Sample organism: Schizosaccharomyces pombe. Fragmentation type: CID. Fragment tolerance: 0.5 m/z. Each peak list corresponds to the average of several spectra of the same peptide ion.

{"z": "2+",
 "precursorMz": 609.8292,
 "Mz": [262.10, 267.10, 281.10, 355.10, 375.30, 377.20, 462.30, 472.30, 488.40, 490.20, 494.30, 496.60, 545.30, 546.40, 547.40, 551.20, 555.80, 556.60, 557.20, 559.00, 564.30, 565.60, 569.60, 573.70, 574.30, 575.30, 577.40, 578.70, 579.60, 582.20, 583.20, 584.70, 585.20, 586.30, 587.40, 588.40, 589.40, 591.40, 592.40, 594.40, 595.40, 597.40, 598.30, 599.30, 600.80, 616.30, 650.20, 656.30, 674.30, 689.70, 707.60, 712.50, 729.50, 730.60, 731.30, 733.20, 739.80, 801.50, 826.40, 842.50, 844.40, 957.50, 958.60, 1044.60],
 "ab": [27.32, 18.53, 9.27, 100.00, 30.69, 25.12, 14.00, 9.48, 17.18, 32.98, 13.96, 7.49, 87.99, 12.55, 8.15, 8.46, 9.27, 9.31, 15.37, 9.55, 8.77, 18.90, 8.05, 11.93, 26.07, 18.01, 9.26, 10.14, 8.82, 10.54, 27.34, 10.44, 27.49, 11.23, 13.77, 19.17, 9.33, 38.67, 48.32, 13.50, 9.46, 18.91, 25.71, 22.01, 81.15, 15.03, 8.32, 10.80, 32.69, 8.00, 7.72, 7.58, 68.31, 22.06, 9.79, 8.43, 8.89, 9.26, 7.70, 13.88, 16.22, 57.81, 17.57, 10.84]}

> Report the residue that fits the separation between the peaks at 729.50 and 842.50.
Spacing 113.00 -> leucine or isoleucine (L/I), residue mass 113.08.

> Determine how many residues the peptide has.
It contains 11 residues.

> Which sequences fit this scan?
* C[Carbamidomethyl]TDLIAGLLSR (prob. 99%)

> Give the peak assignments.
545.30 y5, 600.80 precursor-H2O++, 729.50 y7, 957.50 y9 or b9, 490.20 b4, 674.30 b6, 375.30 y3, 585.20 b5-H2O, 262.10 b2 or y2, 377.20 b3, 730.60 y7 iso1, 488.40 y4, 844.40 b8, 616.30 y6, 462.30 a4, 842.50 y8, 546.40 y5 iso1, 586.30 b5-H2O iso1, 1044.60 b10, 656.30 b6-H2O, 731.30 b7, 826.40 b8-H2O, 712.50 y7-NH3

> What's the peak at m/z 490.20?
m/z 490.20, ion b4, the first 4 residues (CTDL), charge 1+.

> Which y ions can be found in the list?
y3, y4, y5, y6, y7 and y8.

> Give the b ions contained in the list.
b3, b4, b6, b7, b8 and b10.

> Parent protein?
Small ribosomal subunit protein uS2m (mrp4, O13970), residues 231 to 241.